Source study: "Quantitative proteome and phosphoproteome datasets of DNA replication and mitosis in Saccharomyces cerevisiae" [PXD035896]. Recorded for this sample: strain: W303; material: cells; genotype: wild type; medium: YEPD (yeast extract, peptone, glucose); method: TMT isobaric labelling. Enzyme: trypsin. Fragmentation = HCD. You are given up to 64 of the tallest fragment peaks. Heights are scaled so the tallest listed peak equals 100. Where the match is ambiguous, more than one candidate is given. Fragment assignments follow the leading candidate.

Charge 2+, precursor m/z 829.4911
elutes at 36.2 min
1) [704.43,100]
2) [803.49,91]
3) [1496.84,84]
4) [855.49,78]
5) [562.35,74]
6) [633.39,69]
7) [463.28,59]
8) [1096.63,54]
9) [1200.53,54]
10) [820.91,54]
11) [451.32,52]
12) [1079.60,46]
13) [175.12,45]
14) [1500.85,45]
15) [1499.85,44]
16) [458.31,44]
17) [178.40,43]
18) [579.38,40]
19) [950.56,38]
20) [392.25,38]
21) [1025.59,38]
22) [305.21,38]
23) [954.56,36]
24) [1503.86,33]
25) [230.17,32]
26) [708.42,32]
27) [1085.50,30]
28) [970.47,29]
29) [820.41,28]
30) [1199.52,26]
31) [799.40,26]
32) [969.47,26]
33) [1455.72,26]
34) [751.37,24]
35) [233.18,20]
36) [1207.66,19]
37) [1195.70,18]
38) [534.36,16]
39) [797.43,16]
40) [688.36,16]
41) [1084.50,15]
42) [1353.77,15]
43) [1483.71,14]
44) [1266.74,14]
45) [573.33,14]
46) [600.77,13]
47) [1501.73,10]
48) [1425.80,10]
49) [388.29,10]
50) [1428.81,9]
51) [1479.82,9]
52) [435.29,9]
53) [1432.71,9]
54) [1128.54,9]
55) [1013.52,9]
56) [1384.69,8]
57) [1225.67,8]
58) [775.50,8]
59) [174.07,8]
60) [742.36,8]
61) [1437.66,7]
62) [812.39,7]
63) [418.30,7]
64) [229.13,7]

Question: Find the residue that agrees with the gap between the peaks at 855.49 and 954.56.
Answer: The observed gap, 99.07, agrees with the residue mass of valine (V), 99.07.

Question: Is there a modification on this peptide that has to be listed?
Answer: The answer is yes: a TMTpro tag on the N-terminus and a TMTpro tag on K10.

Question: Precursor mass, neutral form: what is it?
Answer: It comes to 1656.968 Da, via (m/z − 1.00728) × 2.

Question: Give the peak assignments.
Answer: 704.43 is b5+ | 803.49 is b6+ | 855.49 is y4+ | 562.35 is b3+ | 633.39 is b4+ | 463.28 is b2+ | 1096.63 is y7+ | 451.32 is y1+ | 1079.60 is b8+ | 579.38 is y2+ | 950.56 is b7+ | 392.25 is b1+ | 1025.59 is y6+ | 305.21 is whole tag | 954.56 is y5+ | 708.42 is y3+ | 1207.66 is b9+ | 1195.70 is y8+ | 534.36 is a3+ | 1266.74 is y9+ | 435.29 is a2+ | 775.50 is a6+

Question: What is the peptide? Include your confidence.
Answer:
1. (+304.21)-SAVAAVFEQK(+304.21), confident, 99%

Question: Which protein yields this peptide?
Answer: Pyruvate kinase 1 (CDC19, P00549), residues 385 to 394.

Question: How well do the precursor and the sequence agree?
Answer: Theoretical m/z = 829.4921, thus error = -1.2 ppm.

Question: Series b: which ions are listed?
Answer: b1, b2, b3, b4, b5, b6, b7, b8 and b9.

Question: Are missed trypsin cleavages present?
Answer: None were missed.